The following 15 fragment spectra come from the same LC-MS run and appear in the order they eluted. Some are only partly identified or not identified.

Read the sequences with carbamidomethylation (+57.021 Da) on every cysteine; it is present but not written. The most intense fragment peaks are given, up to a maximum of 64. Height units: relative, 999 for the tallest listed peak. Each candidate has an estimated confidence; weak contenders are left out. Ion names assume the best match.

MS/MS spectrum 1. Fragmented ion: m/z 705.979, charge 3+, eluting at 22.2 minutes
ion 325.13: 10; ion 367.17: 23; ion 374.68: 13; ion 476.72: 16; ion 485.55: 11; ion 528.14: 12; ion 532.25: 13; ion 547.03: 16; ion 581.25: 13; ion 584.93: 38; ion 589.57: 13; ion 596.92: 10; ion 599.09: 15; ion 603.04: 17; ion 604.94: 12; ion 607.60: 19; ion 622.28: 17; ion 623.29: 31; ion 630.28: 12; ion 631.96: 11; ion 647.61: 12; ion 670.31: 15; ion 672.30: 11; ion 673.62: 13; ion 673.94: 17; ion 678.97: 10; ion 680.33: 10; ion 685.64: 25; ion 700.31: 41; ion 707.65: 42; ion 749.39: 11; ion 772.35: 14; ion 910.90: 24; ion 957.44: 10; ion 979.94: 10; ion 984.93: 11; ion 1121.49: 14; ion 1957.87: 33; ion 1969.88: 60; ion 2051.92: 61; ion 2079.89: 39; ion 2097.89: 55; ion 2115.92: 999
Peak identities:
772.35,y7
957.44,y9
910.90,y16++
607.60,y16+++
1957.87,y17
672.30,y18+++
367.17,b4
374.68,b7++
984.93,b18++
700.31,prec-NH3+++
2115.92,prec
Best candidate: TGHAMLHTM[+15.9949]YGQSLAHDTE - favoured, 70%; or TGHAM[+15.9949]LHTMYGQSLAHDTE - outside chance, 20%
The fragments leave the site open.
Source protein: Succinate dehydrogenase flavoprotein subunit (CCNA_03642, A0A0H3CCQ9) | Residues: 144-162

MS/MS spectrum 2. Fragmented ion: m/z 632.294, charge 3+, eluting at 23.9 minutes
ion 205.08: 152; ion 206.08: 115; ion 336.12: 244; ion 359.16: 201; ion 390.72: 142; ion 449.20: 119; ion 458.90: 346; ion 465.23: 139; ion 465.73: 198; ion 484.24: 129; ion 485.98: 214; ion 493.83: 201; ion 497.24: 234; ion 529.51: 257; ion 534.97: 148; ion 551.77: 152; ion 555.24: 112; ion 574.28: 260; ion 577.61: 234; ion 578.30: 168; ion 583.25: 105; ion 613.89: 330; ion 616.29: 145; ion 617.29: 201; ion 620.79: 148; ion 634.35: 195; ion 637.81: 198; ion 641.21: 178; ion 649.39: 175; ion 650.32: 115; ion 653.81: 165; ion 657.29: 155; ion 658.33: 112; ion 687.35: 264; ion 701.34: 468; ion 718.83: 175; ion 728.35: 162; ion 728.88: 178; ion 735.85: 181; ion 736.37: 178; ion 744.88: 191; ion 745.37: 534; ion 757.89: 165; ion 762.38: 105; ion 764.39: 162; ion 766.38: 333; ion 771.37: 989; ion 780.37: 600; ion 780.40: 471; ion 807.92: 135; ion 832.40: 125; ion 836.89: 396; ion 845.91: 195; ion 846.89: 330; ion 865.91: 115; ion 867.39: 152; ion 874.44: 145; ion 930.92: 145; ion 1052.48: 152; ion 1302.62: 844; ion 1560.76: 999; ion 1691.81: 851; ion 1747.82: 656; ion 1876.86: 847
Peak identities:
205.08,y2
336.12,y3
359.16,b4
583.25,b6
867.39,b9
616.29,b12++
1302.62,b13
701.34,b14++
780.37,b16++
845.91,b17++
1747.82,b18
1691.81,y17-NH3
735.85,b15-H2O++
771.37,b16-H2O++
836.89,b17-H2O++
865.91,b18-NH3++
Best candidate: GEATHSGQVVHQAVSAMGE - secure, 99%
Source protein: Chemoreceptor McpA (mcpA, Q00986) | Residues: 416-434 | Specificity: one end was not made by the enzyme

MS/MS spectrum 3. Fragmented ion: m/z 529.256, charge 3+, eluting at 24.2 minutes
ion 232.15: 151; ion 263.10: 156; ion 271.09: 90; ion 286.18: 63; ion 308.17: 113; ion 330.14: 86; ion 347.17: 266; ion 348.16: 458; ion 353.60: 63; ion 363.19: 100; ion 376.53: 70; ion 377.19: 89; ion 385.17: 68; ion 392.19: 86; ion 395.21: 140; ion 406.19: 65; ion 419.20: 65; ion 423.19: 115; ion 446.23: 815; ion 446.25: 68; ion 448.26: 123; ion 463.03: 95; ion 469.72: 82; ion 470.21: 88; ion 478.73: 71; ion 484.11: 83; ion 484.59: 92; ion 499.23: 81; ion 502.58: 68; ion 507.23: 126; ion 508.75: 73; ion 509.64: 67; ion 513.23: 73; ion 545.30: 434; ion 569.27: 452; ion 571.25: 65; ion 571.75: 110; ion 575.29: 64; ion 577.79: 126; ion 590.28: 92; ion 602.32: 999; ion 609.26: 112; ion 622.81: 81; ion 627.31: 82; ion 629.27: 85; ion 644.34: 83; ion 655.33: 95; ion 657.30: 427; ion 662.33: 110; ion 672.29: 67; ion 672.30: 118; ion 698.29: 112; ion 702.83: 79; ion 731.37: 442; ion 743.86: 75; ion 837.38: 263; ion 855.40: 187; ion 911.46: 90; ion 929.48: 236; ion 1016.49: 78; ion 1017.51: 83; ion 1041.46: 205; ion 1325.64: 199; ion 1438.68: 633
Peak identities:
347.17,y3
446.23,y4
545.30,y5
602.32,y6
731.37,y7
929.48,y9
1016.49,y10
508.75,y10++
662.33,y13++
1438.68,y14
263.10,b2
657.30,b6
855.40,b8
1041.46,b10
330.14,y3-NH3
911.46,y9-H2O
837.38,b8-H2O
419.20,b8-H2O++
385.17,internal PTEG
423.19,internal DAVH
Best candidate: FDAVHSPTEGVVDGR - secure, 99%
Source protein: Serine palmitoyltransferase (spt, A0A0H3C7E9) | Residues: 29-43

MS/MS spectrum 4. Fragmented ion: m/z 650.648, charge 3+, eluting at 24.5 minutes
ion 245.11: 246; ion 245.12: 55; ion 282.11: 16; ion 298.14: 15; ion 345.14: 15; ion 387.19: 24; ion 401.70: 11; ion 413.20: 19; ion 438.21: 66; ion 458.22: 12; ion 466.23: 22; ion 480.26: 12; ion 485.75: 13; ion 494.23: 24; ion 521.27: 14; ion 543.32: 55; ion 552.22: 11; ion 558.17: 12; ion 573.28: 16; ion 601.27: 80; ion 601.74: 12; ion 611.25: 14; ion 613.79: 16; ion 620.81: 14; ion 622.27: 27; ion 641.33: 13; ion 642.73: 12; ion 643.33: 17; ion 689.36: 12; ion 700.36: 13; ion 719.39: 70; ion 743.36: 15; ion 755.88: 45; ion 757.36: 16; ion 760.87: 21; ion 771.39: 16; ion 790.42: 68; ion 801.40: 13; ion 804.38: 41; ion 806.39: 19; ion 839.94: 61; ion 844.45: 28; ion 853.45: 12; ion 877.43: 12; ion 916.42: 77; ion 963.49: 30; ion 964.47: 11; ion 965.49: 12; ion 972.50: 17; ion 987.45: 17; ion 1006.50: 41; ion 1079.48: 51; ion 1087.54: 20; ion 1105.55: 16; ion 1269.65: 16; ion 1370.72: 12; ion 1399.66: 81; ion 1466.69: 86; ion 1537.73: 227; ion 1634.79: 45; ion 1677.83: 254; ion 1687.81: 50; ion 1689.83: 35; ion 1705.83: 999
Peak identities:
245.11,y2
413.20,y4
963.49,y9
806.39,y15++
438.21,b5
601.27,b6
801.40,b8
916.42,b9
987.45,b10
494.23,b10++
620.81,b12++
1466.69,b14
1537.73,b15
1634.79,b16
1705.83,b17
298.14,y3-H2O
466.23,y5-H2O
760.87,b15-NH3++
1687.81,b17-H2O
573.28,a6
1677.83,a17
387.19,internal VTDA
480.26,internal PRPE
Best candidate: HGSGVYVTDAPRPEAPAPE - secure, 99%
Source protein: GntR-family transcriptional regulator (CCNA_01037, A0A0H3C702) | Residues: 68-86 | Specificity: one end was not made by the enzyme

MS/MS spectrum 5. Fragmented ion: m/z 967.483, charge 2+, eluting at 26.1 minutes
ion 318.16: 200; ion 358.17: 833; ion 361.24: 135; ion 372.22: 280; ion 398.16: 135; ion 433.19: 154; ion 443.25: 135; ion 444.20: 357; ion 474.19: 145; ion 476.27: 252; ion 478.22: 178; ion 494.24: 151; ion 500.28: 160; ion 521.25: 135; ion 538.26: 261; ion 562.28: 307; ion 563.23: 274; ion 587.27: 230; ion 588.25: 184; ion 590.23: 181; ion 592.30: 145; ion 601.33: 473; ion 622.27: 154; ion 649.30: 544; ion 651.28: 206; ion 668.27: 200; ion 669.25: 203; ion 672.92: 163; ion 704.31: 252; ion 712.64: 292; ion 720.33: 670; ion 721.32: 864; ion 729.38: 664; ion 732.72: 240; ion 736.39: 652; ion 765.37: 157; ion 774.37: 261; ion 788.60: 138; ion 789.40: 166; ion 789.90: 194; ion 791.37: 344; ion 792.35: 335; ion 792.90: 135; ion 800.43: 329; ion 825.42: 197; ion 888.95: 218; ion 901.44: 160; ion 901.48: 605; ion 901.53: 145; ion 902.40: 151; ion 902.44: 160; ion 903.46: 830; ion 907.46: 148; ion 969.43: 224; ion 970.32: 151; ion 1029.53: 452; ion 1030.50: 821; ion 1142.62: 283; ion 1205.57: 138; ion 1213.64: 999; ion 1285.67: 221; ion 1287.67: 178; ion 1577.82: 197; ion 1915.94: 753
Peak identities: no assignments
Best candidate: none found

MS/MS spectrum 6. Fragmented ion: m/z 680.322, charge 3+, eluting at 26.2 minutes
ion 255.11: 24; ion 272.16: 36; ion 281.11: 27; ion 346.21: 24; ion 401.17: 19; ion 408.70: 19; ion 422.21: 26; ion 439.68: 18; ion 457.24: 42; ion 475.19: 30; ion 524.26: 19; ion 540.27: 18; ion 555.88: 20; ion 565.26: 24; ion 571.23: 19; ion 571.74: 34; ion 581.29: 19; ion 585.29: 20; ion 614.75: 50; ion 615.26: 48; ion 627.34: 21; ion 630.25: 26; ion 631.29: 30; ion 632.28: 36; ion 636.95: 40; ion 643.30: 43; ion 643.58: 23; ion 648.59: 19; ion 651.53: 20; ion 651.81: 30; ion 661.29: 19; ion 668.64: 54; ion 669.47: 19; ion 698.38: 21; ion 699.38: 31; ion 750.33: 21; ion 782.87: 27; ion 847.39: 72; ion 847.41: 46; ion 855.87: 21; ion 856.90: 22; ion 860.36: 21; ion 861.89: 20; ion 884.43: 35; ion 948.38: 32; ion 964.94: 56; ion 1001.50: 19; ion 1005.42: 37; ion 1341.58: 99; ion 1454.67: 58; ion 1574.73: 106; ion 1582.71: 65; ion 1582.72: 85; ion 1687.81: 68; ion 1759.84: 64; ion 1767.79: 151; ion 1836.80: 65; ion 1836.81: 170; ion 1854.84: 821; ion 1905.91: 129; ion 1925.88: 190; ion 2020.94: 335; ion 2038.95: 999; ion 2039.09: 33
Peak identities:
631.29,y6
860.36,y9
571.23,y12++
614.75,y13++
1341.58,y14
1454.67,y15
1582.72,y16
1767.79,y18
1854.84,y19
1925.88,y20
272.16,b3
457.24,b5
585.29,b6
698.38,b7
1687.81,b18
1905.91,b20
782.87,y16-H2O++
847.39,y17-NH3++
1836.81,y19-H2O
2038.95,prec
401.17,internal SGQQ
Best candidate: LASGQQLISHGSGGDAHAAFD - secure, 99%
Source protein: Ribosome hibernation promoting factor (hpf, A0A0H3CE34) | Residues: 57-77 | Specificity: one end was not made by the enzyme

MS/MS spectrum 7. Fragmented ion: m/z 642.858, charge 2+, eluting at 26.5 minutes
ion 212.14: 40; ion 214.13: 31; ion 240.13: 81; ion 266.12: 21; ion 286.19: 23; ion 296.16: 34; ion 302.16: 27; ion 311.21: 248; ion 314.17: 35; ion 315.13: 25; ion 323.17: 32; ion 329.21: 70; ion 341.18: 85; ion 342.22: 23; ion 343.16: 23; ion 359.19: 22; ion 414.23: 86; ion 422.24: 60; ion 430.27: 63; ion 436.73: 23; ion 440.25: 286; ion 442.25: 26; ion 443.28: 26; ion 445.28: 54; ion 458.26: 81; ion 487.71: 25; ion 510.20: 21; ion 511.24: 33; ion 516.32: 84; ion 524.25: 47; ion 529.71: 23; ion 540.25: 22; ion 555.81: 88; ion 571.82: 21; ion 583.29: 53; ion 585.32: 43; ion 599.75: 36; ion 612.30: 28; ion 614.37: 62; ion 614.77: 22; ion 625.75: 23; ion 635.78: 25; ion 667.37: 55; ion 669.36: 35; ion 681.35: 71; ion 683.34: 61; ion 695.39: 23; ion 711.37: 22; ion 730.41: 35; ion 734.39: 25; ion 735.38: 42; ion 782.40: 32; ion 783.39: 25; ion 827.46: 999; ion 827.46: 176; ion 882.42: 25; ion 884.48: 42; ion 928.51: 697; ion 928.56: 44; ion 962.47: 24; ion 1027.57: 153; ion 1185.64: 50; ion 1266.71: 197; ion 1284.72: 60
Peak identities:
445.28,y4
516.32,y5
730.41,y7
827.46,y8
414.23,y8++
928.51,y9
1027.57,y10
1185.64,y12
458.26,b5
555.81,y11-H2O++
240.13,b3-H2O
440.25,b5-H2O
430.27,a5
1284.72,prec
Best candidate: VGTVTPN[+0.9840]VAQAVK - probable, 90%
Source protein: Large ribosomal subunit protein uL1 (rplA, B8H0P3) | Residues: 140-152

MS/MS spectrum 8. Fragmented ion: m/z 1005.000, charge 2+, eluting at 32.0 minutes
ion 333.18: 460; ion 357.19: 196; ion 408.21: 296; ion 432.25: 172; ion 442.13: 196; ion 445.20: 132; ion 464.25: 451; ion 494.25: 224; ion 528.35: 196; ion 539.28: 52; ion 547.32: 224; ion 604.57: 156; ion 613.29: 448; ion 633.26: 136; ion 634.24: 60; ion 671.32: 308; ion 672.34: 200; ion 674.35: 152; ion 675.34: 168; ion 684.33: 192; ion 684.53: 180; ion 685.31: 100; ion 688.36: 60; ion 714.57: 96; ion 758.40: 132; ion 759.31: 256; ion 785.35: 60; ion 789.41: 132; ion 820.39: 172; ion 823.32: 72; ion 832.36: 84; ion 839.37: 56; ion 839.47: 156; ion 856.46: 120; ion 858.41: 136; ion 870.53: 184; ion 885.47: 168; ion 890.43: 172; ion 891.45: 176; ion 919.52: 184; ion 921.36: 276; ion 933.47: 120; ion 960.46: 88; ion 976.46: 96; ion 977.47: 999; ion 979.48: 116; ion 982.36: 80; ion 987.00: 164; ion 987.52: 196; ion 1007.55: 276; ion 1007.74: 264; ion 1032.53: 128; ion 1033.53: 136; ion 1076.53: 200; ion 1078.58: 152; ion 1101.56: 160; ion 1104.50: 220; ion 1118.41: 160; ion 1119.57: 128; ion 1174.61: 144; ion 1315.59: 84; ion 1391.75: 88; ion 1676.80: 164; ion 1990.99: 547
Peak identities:
333.18,y3
432.25,y4
675.34,y6
890.43,y8
977.47,y9
1076.53,y10
933.47,b9
1032.53,b10
1119.57,b11
1676.80,b16
539.28,b6-NH3
1101.56,b11-H2O
Best candidate: LANGSIDYVVSTNQN[+0.9840]VASR - outside chance, 35%; or LANGSIDYVVSTNQ[+0.9840]NVASR - outside chance, 30%; or LANGSIDYVVSTN[+0.9840]QNVASR - outside chance, 10%
The fragments leave the site open.

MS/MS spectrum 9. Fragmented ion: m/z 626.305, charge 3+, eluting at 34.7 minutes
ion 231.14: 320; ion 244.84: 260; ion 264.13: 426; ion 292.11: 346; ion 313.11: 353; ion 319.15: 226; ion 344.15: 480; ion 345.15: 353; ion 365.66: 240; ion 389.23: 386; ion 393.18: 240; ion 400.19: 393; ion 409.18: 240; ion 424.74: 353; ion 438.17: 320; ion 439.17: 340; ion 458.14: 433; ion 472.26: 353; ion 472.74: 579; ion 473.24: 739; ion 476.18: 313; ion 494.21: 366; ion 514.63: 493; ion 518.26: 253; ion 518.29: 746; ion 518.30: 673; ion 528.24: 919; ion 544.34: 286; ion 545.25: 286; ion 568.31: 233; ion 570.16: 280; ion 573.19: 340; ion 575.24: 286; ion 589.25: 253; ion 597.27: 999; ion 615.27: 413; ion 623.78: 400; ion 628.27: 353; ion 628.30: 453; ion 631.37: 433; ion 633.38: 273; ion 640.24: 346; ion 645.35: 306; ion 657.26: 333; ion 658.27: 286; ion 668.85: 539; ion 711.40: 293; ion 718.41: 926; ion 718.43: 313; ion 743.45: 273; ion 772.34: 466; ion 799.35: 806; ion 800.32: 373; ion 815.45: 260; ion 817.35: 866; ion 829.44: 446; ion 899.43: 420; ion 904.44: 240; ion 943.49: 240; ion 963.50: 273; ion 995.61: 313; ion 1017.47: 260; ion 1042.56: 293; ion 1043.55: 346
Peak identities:
518.29,y4
631.37,y5
718.41,y6
528.24,b6
615.27,b7
817.35,b9
829.44,y7-NH3
943.49,y8-H2O
472.74,y8-NH3++
1042.56,y9-H2O
597.27,b7-H2O
800.32,b9-NH3
Best candidate: AAAQDASMAVDQSIETIR - probable, 90%
Source protein: Protein translocase subunit SecD (secD, A0A0H3C9Q4) | Residues: 151-168 | Specificity: one end was not made by the enzyme

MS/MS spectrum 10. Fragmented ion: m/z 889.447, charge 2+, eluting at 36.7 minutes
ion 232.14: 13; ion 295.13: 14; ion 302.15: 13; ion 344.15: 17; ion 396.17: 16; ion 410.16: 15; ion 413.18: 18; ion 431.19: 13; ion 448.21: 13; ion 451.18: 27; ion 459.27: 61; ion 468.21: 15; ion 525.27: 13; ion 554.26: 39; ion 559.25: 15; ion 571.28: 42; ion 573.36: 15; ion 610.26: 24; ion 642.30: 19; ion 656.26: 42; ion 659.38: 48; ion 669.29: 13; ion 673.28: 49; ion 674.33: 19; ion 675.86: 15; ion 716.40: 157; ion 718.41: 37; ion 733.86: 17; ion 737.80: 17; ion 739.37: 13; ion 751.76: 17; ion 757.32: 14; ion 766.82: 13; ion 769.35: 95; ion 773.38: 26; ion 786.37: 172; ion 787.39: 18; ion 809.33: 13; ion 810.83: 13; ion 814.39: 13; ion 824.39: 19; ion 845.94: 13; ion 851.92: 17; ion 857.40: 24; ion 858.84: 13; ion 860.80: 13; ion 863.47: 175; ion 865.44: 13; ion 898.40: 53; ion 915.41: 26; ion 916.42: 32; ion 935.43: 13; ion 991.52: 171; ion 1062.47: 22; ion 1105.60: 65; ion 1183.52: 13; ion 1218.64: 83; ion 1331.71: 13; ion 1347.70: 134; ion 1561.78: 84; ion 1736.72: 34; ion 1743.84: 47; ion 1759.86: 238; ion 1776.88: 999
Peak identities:
232.14,y2
459.27,y4
659.38,y6
716.40,y7
863.47,y8
1105.60,y10
1347.70,y12
845.94,y15++
431.19,b4
559.25,b5
673.28,b6
786.37,b7
915.41,b8
1062.47,b9
773.38,y14-NH3++
413.18,b4-H2O
656.26,b6-NH3
769.35,b7-NH3
898.40,b8-NH3
Best candidate: SQSQQNIQ[+0.9840]FGSLNIGR - favoured, 75%; or SQSQQNIQFGSLNIGR as its M+1 isotope - outside chance, 15%
Either deamidation, or the instrument picked a heavier isotope.
Source protein: TonB dependent receptor (CCNA_03615, A0A0H3CDK2) | Residues: 224-239

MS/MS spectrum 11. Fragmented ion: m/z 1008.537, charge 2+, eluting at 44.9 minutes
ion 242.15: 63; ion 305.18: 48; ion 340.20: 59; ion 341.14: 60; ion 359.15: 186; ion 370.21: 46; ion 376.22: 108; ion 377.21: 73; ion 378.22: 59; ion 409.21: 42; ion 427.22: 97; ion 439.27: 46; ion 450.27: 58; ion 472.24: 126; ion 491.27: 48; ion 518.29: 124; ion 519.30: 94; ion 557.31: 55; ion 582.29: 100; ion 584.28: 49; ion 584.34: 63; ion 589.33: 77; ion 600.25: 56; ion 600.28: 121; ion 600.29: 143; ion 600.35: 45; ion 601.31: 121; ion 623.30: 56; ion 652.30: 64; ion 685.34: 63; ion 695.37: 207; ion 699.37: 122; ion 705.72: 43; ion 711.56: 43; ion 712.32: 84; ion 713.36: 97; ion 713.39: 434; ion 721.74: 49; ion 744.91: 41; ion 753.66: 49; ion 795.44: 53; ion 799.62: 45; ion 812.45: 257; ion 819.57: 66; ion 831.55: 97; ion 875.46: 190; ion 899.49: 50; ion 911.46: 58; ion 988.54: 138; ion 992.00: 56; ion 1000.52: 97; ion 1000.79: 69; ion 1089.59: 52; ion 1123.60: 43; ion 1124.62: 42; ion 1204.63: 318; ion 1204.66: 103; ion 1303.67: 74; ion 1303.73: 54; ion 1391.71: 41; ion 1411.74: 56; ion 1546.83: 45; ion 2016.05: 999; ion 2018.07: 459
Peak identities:
305.18,y3
376.22,y4
518.29,y6
589.33,y7
875.46,y10
988.54,y11
1089.59,y12
1204.63,y13
1303.67,y14
359.15,b3
472.24,b4
600.29,b5
713.39,b6
812.45,b7
341.14,b3-H2O
582.29,b5-H2O
695.37,b6-H2O
1123.60,b10-H2O
2016.05,prec
370.21,internal QLQ
Best candidate: Q[+0.9840]TQLQIVDTLNTAAAAAGTK - probable, 95%; or QTQ[+0.9840]LQIVDTLNTAAAAAGTK - outside chance, 5%
The fragments leave the site open.
Source protein: Uncharacterized protein (CCNA_00398, A0A0H3C6R0) | Residues: 208-227

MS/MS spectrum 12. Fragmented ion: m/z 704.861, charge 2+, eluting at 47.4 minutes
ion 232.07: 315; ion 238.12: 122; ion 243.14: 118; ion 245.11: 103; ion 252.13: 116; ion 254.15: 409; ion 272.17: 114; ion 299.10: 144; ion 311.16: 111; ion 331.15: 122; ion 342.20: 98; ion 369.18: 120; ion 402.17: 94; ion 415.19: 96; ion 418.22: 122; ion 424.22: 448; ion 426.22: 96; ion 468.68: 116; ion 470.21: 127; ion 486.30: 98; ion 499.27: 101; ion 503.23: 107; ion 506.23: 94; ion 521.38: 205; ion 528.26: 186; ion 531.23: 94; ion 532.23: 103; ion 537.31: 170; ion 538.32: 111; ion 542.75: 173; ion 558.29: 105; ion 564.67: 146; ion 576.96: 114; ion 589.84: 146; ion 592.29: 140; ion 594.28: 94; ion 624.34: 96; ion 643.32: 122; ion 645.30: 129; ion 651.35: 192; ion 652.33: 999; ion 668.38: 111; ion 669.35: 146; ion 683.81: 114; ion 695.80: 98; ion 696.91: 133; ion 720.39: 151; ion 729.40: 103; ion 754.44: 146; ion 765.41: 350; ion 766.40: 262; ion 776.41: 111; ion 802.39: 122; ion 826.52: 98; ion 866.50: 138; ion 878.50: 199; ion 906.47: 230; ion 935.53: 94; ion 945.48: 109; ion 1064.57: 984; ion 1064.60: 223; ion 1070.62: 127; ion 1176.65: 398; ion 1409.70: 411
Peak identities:
424.22,y3
537.31,y4
652.33,y5
765.41,y6
878.50,y7
1064.57,y9
669.35,y11++
232.07,b2
243.14,y2-H2O
342.20,internal LID
506.23,internal DLYN
Best candidate: ACLGQ[+0.9840]LIDLYNK - favoured, 75%; or ACLGQLIDLYNK as its M+1 isotope - outside chance, 20%
Either deamidation, or the instrument picked a heavier isotope.
Source protein: UTP--glucose-1-phosphate uridylyltransferase (CCNA_03752, A0A0H3CCD6) | Residues: 148-159

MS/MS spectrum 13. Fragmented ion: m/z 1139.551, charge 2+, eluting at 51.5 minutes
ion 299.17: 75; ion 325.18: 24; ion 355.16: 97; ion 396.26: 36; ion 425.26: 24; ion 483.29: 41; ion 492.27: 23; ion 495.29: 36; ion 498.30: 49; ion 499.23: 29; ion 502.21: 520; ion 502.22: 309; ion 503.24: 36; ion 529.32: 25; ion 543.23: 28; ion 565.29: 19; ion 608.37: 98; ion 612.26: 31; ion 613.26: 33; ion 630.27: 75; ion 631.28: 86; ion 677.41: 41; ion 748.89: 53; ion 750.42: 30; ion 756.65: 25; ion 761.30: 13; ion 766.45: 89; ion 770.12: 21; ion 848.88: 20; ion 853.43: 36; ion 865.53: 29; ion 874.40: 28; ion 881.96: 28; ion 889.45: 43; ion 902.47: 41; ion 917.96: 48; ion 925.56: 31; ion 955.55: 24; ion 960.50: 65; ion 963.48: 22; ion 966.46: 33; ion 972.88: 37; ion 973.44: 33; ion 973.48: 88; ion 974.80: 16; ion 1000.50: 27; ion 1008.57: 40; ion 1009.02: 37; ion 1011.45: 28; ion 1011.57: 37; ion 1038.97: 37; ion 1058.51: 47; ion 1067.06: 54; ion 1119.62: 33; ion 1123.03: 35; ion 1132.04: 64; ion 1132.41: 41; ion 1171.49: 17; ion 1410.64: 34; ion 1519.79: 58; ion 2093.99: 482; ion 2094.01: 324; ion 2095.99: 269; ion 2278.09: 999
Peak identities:
502.21,y5
630.27,y6
761.30,y7
874.40,y8
2093.99,y19
608.37,b6
766.45,b8
612.26,y6-H2O
613.26,y6-NH3
1038.97,y19-NH3++
492.27,b5-NH3
677.41,b7-H2O
2278.09,prec
355.16,internal PAAD
Best candidate: AIPLNVSAPFHCPLMQPAADE - favoured, 70%

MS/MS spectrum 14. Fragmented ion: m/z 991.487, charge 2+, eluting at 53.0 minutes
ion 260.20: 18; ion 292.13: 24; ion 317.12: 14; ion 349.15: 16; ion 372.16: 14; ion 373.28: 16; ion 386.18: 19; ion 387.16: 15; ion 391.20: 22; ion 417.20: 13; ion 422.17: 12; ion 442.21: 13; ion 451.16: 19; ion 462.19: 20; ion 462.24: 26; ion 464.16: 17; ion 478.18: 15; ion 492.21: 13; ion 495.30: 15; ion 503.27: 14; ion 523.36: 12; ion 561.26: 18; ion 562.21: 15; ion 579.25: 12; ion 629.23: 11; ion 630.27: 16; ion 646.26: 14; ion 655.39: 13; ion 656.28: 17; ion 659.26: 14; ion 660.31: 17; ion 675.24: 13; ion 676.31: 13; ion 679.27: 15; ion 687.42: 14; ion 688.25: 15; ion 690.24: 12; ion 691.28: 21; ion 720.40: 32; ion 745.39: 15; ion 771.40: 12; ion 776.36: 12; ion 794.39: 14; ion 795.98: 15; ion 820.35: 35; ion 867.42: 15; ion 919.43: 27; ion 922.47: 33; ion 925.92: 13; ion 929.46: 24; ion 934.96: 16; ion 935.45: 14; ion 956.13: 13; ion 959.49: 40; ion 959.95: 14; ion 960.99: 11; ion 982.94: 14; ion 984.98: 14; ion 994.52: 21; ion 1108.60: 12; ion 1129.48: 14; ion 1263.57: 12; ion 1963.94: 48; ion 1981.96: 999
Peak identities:
260.20,y2
373.28,y3
720.40,y6
922.47,y8
478.18,b4
691.28,b6
925.92,y18-H2O++
1981.96,prec
Best candidate: IGCM[+15.9949]VNGAGLAMATMDIIK - favoured, 65%

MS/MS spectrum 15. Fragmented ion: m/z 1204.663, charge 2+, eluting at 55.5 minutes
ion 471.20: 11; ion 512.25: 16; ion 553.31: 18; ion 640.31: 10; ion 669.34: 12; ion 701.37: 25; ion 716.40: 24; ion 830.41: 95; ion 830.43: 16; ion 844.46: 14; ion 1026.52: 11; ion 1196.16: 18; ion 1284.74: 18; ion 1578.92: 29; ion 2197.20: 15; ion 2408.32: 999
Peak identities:
716.40,y7
844.46,y8
1578.92,y15
701.37,b7
830.41,b8
1026.52,b10
512.25,b5-NH3
1196.16,prec-NH3++
2408.32,prec
Best candidate: LVGQMTAEPVVVQVLQGDNAVLK - uncertain, 60%

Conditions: The sample material stems from Caulobacter vibrioides NA1000. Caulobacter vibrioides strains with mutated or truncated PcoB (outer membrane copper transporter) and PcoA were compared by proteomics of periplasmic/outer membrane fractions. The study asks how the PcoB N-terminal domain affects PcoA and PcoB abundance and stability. Protein digestion was performed with trypsin. Mass spectrometer used: timsTOF Pro.